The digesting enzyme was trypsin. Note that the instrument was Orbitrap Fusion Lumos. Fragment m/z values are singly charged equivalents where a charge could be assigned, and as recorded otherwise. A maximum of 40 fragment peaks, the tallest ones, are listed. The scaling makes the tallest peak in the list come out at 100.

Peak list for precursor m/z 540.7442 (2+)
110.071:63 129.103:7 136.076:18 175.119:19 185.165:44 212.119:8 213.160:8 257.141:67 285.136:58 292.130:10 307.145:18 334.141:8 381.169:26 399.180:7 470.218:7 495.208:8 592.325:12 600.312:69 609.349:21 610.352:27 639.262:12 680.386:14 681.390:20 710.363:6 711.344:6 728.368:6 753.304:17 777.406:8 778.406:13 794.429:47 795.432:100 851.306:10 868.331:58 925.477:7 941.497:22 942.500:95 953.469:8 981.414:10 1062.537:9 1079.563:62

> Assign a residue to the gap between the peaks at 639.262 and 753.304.
Subtraction gives 114.042, which matches the residue mass of asparagine (N) (114.043).

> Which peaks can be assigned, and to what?
ion	m/z
y2 +C(+57.02)K	307.145
y4 +GM	495.208
y6 +GS	639.262
y7 +N	753.304
y8 +D	868.331
y9 +I	981.414
b2 +VI	213.160
y1-H2O	129.103
y8-NH3	851.306
a2	185.165

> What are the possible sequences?
VIDNGSGMC(+57.02)K
Probability: 0.99
Not ruled out: none